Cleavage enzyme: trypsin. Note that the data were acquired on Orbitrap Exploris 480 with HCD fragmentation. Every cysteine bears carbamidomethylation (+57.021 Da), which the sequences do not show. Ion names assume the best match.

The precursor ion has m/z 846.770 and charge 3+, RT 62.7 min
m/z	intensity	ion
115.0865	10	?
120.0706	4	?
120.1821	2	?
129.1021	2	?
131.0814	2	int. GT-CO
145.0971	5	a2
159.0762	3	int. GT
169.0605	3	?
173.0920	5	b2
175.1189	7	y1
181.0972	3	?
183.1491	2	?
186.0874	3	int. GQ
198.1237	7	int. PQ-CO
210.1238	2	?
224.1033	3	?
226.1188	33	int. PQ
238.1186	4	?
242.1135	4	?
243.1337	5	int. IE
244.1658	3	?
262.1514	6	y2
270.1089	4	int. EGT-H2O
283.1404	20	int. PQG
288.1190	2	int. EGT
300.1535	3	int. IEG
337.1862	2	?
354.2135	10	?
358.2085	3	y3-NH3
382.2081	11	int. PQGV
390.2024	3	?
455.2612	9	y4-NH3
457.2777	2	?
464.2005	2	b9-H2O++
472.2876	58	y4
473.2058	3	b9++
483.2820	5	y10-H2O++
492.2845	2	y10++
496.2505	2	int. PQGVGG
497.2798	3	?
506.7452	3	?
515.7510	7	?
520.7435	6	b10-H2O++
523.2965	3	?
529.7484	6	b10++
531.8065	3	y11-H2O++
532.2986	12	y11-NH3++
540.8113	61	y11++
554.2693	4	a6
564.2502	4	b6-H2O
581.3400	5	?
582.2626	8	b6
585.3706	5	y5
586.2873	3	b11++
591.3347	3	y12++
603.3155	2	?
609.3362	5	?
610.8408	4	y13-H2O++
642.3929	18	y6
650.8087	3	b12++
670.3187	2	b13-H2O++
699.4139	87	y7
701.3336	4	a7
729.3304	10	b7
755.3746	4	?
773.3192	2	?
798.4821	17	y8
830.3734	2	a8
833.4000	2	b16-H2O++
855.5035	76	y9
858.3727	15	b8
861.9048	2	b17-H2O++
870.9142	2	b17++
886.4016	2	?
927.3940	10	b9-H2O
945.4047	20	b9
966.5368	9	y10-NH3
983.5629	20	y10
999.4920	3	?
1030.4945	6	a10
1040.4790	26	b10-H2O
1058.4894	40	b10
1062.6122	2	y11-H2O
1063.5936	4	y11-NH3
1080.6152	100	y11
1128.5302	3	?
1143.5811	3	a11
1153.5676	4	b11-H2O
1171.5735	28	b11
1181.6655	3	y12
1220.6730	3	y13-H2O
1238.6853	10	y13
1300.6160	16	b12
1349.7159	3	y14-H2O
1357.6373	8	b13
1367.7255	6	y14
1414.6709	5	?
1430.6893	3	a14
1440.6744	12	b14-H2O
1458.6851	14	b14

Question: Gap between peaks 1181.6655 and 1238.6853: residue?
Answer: The separation is 57.0198, consistent with glycine (G) at residue mass 57.0215.

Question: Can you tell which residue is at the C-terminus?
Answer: Arginine, i.e. R.

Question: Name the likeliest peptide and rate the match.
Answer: TAGQSHFESLIEGTPQGVGGIPISR (almost certain)

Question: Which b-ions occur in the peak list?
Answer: b2, b6, b7, b8, b9, b10, b11, b12, b13, b14 and b17.

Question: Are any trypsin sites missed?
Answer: No missed cleavages.